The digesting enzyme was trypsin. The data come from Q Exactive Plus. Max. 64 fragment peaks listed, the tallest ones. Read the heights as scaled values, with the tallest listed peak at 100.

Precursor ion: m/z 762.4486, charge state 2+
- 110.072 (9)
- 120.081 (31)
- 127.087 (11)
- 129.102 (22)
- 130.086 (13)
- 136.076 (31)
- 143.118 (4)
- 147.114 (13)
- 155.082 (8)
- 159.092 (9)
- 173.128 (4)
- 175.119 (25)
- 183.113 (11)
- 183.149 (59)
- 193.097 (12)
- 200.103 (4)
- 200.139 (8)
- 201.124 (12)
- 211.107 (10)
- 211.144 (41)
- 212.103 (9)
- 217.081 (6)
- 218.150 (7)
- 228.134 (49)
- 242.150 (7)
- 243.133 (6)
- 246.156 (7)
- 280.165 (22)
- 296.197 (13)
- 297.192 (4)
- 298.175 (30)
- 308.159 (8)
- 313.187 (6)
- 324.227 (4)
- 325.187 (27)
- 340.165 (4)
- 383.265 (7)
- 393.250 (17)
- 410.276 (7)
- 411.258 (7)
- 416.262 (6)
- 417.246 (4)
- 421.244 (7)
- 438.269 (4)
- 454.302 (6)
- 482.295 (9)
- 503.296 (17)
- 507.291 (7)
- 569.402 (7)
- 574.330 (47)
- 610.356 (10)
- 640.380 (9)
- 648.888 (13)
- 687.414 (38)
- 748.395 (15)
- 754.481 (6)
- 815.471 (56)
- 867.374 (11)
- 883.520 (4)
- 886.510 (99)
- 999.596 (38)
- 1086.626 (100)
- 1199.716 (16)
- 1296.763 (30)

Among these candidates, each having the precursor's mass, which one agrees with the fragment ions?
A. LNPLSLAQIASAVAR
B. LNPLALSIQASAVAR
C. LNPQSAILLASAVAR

Final answer: A, LNPLSLAQIASAVAR.

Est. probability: 0.99
Fragment assignments: 175.119 = y1, 246.156 = y2, 416.262 = y4, 503.296 = y5, 574.330 = y6, 687.414 = y7, 815.471 = y8, 886.510 = y9, 999.596 = y10, 1086.626 = y11, 1199.716 = y12, 1296.763 = y13, 648.888 = y13 2+, 228.134 = b2, 325.187 = b3, 438.269 = b4, 211.107 = b2-NH3, 308.159 = b3-NH3, 421.244 = b4-NH3, 507.291 = b5-H2O, 200.139 = a2, 297.192 = a3, 410.276 = a4, 173.128 = int(LS-CO), 183.113 = int(LS-H2O), 183.149 = int(PL-CO), 200.103 = int(AQ), 201.124 = int(LS), 211.144 = int(PL), 212.103 = int(NP), 242.150 = int(QI), 280.165 = int(PLS-H2O), 298.175 = int(PLS), 313.187 = int(LAQ), 411.258 = int(PLSL), 482.295 = int(PLSLA), 610.356 = int(PLSLAQ)